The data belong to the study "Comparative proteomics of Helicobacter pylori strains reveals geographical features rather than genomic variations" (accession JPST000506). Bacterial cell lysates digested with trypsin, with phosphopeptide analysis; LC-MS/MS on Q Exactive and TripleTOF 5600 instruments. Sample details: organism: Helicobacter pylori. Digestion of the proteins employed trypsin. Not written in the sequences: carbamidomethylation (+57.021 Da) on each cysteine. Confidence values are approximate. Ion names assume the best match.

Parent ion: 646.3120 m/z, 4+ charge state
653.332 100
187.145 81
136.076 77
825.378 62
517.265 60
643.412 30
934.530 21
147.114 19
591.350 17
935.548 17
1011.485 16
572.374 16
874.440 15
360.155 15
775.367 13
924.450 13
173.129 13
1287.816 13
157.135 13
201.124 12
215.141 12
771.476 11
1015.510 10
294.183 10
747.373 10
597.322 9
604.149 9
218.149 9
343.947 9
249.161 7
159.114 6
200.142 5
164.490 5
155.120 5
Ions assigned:
  147.114 y1
  294.183 y2
  591.350 y5
  517.265 y9++
  1015.510 y9-H2O
  136.076 imm. Y
Plausible peptides:
1) DALNGIMDYLQESVGTHM(+15.99)PSIFK: tentative
Precursor neutral mass: 2581.219 Da
Looks chimeric with: TLIDATLSLSVGDPFDFK/3 at m/z 647.01, with b2 215.141, y5 653.332, y7 825.378, y8 924.450, y9 1011.485